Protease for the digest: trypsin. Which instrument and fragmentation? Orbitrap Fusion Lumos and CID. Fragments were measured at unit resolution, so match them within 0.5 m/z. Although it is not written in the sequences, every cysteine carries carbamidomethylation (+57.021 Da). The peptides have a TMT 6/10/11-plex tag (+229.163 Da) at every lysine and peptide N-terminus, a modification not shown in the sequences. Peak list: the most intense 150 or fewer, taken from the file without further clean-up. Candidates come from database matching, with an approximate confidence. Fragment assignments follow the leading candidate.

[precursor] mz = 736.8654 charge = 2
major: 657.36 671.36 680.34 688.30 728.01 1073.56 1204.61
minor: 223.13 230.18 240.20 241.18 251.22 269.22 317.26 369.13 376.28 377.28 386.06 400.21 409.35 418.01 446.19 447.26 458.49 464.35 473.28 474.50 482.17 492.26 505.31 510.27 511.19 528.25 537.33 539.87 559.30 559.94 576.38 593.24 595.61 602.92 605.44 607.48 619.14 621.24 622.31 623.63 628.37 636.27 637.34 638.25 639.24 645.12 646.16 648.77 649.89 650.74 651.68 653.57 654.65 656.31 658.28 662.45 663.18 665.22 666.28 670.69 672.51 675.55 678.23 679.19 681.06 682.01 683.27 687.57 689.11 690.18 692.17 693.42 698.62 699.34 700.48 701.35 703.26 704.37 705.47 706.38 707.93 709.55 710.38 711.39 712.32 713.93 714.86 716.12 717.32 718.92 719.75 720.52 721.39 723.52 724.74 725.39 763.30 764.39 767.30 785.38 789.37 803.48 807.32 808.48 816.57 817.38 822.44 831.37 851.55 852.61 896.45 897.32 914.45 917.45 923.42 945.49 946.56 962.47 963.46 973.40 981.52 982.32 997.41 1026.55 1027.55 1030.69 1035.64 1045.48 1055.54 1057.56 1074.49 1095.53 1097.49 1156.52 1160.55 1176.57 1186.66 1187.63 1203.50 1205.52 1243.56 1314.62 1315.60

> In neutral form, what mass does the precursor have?
Computed: 1471.716 Da. Method: (m/z − 1.00728) × 2.

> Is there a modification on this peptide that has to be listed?
No, there is none to report.

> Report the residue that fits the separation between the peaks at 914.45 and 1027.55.
Between the peaks lies a gap of 113.10, matching leucine or isoleucine (L/I), for which the residue mass is 113.08.

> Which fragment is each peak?
ion	m/z
y2-H2O	251.22
y2	269.22
y3	400.21
b2	446.19
y4-H2O	510.27
y4-H2O 13C	511.19
y4	528.25
b3	559.30
y5	656.31
b9-H2O^2+	662.45
b9^2+	671.36
b4	688.30
b4 13C	689.11
precursor-H2O^2+	728.01
y6	785.38
b5	817.38
y7	914.45
a6	917.45
b6	945.49
b6 13C	946.56
y8	1027.55
b7	1073.56
b7 13C	1074.49
a8	1176.57
b8-H2O	1186.66
b8	1204.61
b8 13C	1205.52

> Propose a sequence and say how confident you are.
- SELEEQQMHL (confidence 0.99)

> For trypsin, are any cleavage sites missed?
It has none.